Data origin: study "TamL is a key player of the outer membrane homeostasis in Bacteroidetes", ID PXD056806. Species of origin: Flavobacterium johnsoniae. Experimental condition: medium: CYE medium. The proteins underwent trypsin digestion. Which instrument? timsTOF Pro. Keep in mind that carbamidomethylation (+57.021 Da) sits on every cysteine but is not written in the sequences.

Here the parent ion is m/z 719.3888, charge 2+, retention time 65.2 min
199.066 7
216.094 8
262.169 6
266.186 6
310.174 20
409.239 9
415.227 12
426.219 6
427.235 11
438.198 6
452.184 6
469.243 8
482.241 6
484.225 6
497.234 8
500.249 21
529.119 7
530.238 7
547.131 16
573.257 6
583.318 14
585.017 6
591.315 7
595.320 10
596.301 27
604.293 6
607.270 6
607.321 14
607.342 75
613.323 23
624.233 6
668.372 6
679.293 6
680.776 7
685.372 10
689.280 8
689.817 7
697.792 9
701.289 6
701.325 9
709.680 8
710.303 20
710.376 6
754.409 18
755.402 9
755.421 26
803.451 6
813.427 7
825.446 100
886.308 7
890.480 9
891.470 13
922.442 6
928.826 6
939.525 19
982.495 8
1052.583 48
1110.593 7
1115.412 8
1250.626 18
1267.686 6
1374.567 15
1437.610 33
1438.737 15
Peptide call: GISQNIAFPTVYK, 99%
Mods: none | Formula: C67H104N16O19 | Calculated mass: 1436.7664 Da | Matched intensity: 47% | Bonds covered: 8 of 12 | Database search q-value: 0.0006 | Source protein: Cobalt-zinc-cadmium resistance protein CzcA (SAMN05444388_1253, A0A1M6Y2J2) | Species: Flavobacterium johnsoniae | Neutral mass: 1436.763 Da
Fragment assignments: y2 310.174, y3 409.239, b5-H2O 482.241, b5 500.249, b6-H2O 595.320, b6-NH3 596.301, y5 607.342, b6 613.323, precursor-H2O(2+) 710.376, y6 754.409, b8-H2O 813.427, y7 825.446, y9 1052.583, b11-H2O 1110.593, y11-NH3 1250.626, y11 1267.686